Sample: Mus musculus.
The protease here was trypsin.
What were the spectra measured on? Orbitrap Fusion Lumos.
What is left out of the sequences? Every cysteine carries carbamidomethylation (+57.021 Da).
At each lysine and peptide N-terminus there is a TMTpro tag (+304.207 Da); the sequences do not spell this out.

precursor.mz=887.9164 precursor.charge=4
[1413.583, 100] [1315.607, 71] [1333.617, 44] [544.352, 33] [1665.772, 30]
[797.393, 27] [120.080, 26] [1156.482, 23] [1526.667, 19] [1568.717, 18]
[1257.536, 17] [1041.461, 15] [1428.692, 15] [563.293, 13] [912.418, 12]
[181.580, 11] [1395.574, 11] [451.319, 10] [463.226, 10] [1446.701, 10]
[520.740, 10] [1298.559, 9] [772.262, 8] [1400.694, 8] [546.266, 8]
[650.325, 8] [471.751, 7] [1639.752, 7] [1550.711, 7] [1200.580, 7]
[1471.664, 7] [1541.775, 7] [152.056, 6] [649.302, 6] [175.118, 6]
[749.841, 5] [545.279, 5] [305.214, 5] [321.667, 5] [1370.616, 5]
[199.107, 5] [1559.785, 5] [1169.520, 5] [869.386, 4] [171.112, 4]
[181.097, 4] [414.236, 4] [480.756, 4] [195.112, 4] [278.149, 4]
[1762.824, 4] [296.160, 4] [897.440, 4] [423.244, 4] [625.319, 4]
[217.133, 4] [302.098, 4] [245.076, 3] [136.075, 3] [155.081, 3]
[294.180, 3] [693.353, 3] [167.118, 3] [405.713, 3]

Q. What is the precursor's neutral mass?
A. 3547.636 Da = 4 × (m/z − 1.00728).

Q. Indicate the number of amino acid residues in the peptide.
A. A total of 28 residues.

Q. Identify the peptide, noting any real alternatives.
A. RT(+79.97)PADDEEDILFPPPTLTDEDFSPFGSR, confident

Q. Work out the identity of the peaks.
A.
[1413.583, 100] [b9] [1315.607, 71] [b9-H3PO4] [1333.617, 44] [?] [544.352, 33] [b2-H3PO4] [1665.772, 30] [y15]
[797.393, 27] [y7] [120.080, 26] [imm F] [1156.482, 23] [y10] [1526.667, 19] [b10] [1568.717, 18] [y14]
[1257.536, 17] [y11] [1041.461, 15] [y9] [1428.692, 15] [b10-H3PO4] [563.293, 13] [y5] [912.418, 12] [y8]
[181.580, 11] [?] [1395.574, 11] [b9-H2O] [451.319, 10] [?] [463.226, 10] [b5++] [1446.701, 10] [?]
[520.740, 10] [b6++] [1298.559, 9] [b8] [772.262, 8] [?] [1400.694, 8] [?] [546.266, 8] [y5-NH3]
[650.325, 8] [y6] [471.751, 7] [b6-H3PO4++] [1639.752, 7] [b11] [1550.711, 7] [y14-H2O] [1200.580, 7] [b8-H3PO4]
[1471.664, 7] [y13] [1541.775, 7] [b11-H3PO4] [152.056, 6] [?] [649.302, 6] [?] [175.118, 6] [y1]
[749.841, 5] [?] [545.279, 5] [y5-H2O] [305.214, 5] [tag ion] [321.667, 5] [b2++] [1370.616, 5] [y12]
[199.107, 5] [internal PT] [1559.785, 5] [?] [1169.520, 5] [b7] [869.386, 4] [?] [171.112, 4] [internal PT-CO]
[181.097, 4] [internal PT-H2O] [414.236, 4] [b5-H3PO4++] [480.756, 4] [?] [195.112, 4] [internal PP] [278.149, 4] [internal PPT-H2O]
[1762.824, 4] [y16] [296.160, 4] [internal PPT] [897.440, 4] [?] [423.244, 4] [?] [625.319, 4] [internal PPTLTD]
[217.133, 4] [?] [302.098, 4] [internal ADD] [245.076, 3] [internal DE] [136.075, 3] [?] [155.081, 3] [?]
[294.180, 3] [?] [693.353, 3] [?] [167.118, 3] [internal PP-CO] [405.713, 3] [b4++]

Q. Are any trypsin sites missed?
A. Uncut after R1; total 1.

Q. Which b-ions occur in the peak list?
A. b2, b4, b5, b6, b7, b8, b9, b10 and b11.

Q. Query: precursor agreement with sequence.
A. The error is +0.2 ppm relative to the theoretical m/z of 887.9162.

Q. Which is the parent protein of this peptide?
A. WASH complex subunit 2 (Washc2, Q6PGL7), residues 321 to 348.